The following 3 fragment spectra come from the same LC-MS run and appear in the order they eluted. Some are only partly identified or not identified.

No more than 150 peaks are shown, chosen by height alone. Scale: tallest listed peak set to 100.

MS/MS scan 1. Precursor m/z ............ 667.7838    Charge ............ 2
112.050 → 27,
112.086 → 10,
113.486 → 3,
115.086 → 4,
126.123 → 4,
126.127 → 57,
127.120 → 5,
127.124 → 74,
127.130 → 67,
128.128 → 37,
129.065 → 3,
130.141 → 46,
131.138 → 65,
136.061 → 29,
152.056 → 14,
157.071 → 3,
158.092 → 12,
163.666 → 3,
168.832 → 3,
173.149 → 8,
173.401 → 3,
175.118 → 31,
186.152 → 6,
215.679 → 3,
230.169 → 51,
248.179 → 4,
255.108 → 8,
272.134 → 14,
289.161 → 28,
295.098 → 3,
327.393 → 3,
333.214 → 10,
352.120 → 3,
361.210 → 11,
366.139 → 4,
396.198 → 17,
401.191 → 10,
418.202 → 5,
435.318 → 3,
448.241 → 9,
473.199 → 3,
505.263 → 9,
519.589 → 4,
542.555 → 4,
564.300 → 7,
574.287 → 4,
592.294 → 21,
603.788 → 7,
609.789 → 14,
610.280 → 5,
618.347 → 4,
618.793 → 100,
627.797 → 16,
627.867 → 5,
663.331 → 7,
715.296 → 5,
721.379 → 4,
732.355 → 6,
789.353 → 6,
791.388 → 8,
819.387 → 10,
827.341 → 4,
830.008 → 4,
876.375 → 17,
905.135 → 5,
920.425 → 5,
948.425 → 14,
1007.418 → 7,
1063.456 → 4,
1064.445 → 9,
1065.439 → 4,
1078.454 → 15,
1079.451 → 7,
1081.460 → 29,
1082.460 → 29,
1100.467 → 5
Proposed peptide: [TMT6plex]-MSGSAS[Phospho]SENR [65%] or [TMT6plex]-MSGSASS[Phospho]ENR [30%]
The peaks do not settle the modification site.
Organism: Homo sapiens
Labelled peaks (top candidate): 175.12 -> y1, 289.16 -> y2, 418.20 -> y3, 361.21 -> b1, 448.24 -> b2, 505.26 -> b3, 592.29 -> b4, 663.33 -> b5, 158.09 -> y1-17, 272.13 -> y2-17, 789.35 -> y8-98, 876.38 -> y9-98, 574.29 -> b4-18, 732.36 -> b6-98, 819.39 -> b7-98, 948.43 -> b8-98, 333.21 -> a1, 564.30 -> a4, 618.79 -> parent-98^2+, 112.09 -> imm R-17, 230.17 -> intact tag, 126.12 -> reporter ion, 126.13 -> reporter ion, 127.12 -> reporter ion, 127.12 -> reporter ion, 127.13 -> reporter ion, 128.13 -> reporter ion, 130.14 -> reporter ion, 131.14 -> reporter ion

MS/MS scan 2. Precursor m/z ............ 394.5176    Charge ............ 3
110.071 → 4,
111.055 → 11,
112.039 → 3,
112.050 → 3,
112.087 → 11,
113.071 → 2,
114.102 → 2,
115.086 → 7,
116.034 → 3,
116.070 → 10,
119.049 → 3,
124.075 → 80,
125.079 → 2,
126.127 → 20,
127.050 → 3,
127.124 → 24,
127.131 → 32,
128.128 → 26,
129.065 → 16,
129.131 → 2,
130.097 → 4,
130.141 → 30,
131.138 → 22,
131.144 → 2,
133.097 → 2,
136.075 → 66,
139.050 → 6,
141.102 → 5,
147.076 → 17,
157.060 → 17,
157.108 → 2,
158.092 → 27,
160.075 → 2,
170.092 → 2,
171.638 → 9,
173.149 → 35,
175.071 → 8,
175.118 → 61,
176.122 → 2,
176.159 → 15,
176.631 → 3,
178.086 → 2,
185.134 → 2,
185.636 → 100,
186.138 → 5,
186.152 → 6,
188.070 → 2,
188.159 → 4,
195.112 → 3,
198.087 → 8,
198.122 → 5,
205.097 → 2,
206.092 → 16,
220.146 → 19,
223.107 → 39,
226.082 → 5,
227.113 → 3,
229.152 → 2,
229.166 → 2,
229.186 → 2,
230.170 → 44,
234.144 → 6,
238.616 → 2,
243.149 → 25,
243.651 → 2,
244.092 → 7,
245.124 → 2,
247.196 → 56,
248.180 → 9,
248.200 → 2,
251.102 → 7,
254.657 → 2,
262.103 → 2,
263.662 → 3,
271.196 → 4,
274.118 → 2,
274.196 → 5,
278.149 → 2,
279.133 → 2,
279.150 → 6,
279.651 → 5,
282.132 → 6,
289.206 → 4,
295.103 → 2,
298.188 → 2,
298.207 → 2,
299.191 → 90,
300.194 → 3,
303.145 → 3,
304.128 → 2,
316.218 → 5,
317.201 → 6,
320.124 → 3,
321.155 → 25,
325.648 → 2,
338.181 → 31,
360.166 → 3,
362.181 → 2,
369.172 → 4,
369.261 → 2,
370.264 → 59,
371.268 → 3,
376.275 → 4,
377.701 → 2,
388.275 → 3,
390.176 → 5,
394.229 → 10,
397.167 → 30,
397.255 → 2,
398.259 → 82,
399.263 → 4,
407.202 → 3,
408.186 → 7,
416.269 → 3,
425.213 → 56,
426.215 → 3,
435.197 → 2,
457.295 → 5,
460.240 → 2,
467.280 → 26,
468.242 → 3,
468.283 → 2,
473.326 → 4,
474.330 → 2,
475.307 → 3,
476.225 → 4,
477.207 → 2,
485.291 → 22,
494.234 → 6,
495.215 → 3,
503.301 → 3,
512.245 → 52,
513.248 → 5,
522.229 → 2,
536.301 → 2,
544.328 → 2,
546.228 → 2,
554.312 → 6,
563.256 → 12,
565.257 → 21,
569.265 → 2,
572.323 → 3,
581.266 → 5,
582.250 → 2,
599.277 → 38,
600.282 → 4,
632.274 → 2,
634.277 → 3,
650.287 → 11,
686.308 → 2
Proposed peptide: [TMT6plex]-S[Phospho]VSSSSYR [95%]
PTMs: a TMT 6/10/11-plex tag on the N-terminus and phosphorylation on S1
Mass error: -1.6 ppm
Organism: Homo sapiens
Labelled peaks: 175.12 -> y1, 338.18 -> y2, 425.21 -> y3, 512.25 -> y4, 599.28 -> y5, 686.31 -> y6, 397.17 -> b1, 157.11 -> y1-18, 158.09 -> y1-17, 321.16 -> y2-17, 407.20 -> y3-18, 408.19 -> y3-17, 494.23 -> y4-18, 495.22 -> y4-17, 581.27 -> y5-18, 582.25 -> y5-17, 398.26 -> b2-98, 485.29 -> b3-98, 565.26 -> b3-18, 572.32 -> b4-98, 369.17 -> a1, 468.24 -> a2, 244.09 -> SSS-18 internal, 262.10 -> SSS internal, 112.09 -> imm R-17, 136.08 -> imm Y, 230.17 -> intact tag, 126.13 -> reporter ion, 127.12 -> reporter ion, 127.13 -> reporter ion, 128.13 -> reporter ion, 129.13 -> reporter ion, 130.14 -> reporter ion, 131.14 -> reporter ion, 131.14 -> reporter ion, 176.12 -> y1 isotope, 399.26 -> b2-98 isotope, 426.22 -> y3 isotope, 513.25 -> y4 isotope, 600.28 -> y5 isotope

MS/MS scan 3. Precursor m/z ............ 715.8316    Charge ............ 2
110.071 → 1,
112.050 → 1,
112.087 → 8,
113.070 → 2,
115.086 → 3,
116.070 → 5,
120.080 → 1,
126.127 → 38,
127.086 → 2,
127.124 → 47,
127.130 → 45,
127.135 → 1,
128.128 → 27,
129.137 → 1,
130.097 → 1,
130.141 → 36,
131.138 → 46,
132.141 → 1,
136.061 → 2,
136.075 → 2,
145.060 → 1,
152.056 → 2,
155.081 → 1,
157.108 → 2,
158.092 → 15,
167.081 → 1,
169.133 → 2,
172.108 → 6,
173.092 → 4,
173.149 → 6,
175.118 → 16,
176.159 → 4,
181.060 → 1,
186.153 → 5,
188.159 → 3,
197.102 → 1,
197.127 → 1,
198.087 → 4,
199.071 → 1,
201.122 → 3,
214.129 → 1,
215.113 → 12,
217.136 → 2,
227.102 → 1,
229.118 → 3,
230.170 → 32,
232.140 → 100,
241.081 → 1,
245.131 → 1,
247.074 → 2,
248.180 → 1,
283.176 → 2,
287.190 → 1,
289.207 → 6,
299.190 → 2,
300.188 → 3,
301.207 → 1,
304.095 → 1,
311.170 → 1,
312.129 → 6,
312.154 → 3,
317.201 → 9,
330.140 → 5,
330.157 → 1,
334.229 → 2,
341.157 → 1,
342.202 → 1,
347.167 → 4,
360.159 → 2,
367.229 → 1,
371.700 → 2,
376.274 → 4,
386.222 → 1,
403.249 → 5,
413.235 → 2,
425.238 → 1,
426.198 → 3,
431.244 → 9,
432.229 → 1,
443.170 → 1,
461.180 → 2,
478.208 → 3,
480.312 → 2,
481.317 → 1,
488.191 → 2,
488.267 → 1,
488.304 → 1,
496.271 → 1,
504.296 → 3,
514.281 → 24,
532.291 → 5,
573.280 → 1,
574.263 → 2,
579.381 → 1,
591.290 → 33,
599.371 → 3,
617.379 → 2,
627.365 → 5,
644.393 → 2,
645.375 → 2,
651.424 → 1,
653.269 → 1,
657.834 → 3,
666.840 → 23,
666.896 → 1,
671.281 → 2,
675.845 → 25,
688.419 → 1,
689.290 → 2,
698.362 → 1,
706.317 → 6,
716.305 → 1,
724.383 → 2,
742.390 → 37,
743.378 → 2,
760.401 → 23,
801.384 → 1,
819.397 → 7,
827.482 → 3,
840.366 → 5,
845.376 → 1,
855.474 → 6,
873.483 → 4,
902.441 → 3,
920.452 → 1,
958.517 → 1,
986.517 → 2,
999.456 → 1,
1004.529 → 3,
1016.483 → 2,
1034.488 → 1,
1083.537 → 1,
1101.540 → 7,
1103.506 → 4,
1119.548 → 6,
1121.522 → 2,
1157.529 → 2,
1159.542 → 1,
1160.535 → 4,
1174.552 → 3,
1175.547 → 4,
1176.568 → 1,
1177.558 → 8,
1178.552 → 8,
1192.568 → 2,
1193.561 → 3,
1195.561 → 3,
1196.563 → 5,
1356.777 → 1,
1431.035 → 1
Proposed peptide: [TMT6plex]-SNT[Phospho]LDIMDGR [95%]
PTMs: a TMT 6/10/11-plex tag on the N-terminus and phosphorylation on T3
Mass error: +0.8 ppm
Organism: Homo sapiens
Labelled peaks: 175.12 -> y1, 232.14 -> y2, 347.17 -> y3, 478.21 -> y4, 591.29 -> y5, 706.32 -> y6, 819.40 -> y7, 317.20 -> b1, 431.24 -> b2, 840.37 -> b5, 157.11 -> y1-18, 158.09 -> y1-17, 214.13 -> y2-18, 215.11 -> y2-17, 330.14 -> y3-17, 461.18 -> y4-17, 573.28 -> y5-18, 574.26 -> y5-17, 689.29 -> y6-17, 801.38 -> y7-18, 902.44 -> y8-98, 1016.48 -> y9-98, 413.24 -> b2-18, 514.28 -> b3-98, 627.37 -> b4-98, 742.39 -> b5-98, 855.47 -> b6-98, 986.52 -> b7-98, 1101.54 -> b8-98, 289.21 -> a1, 403.25 -> a2, 666.84 -> parent-98^2+, 201.12 -> LD-28 internal, 217.14 -> IM-28 internal, 229.12 -> LD internal, 245.13 -> IM internal, 247.07 -> MD internal, 304.10 -> MDG internal, 342.20 -> LDI internal, 360.16 -> DIM internal, 112.09 -> imm R-17, 230.17 -> intact tag, 126.13 -> reporter ion, 127.12 -> reporter ion, 127.13 -> reporter ion, 127.14 -> reporter ion, 128.13 -> reporter ion, 129.14 -> reporter ion, 130.14 -> reporter ion, 131.14 -> reporter ion, 132.14 -> reporter ion isotope

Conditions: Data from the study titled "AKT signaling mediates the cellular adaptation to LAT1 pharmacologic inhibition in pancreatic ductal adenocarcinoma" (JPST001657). Sample origin: Homo sapiens. Proteolysis was carried out with trypsin. What were the spectra measured on? Q Exactive.